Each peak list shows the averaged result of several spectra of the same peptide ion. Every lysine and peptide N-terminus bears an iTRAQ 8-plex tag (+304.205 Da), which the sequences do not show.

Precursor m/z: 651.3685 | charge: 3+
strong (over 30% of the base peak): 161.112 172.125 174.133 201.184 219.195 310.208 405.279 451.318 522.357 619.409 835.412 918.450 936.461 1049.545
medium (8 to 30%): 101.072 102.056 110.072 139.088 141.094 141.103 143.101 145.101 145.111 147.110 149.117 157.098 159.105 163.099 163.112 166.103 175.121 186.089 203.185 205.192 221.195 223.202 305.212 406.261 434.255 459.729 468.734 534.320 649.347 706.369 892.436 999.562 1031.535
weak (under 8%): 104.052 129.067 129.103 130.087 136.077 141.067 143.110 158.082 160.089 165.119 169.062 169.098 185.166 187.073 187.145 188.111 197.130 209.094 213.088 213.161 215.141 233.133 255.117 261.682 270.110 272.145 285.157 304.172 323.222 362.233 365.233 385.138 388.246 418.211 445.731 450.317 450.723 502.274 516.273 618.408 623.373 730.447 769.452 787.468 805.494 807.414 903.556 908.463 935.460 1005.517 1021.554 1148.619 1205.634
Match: TQDGETLVGQPAK (confident, 99%)
Modifications: only the fixed ones; Chemical formula: C70[13C]14H142N22[15N]2O28; Matched intensity: 39%; Organism: Escherichia coli
Peaks accounted for:
451.318 → y(1)+
522.357 → y(2)+
261.682 → y(2)++
619.409 → y(3)+
310.208 → y(3)++
903.556 → y(6)+
406.261 → b(1)+
534.320 → b(2)+
649.347 → b(3)+
706.369 → b(4)+
835.412 → b(5)+
936.461 → b(6)+
1049.545 → b(7)+
1148.619 → b(8)+
1205.634 → b(9)+
730.447 → y(4)-NH3+
787.468 → y(5)-NH3+
918.450 → b(6)-H2O+
1031.535 → b(7)-H2O+
807.414 → a(5)+
908.463 → a(6)+
1021.554 → a(7)+
285.157 → VGQ internal
101.072 → Imm-Q
102.056 → Imm-E
305.212 → whole tag

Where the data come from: The sample material stems from Escherichia coli. The spectra were recorded with HCD fragmentation.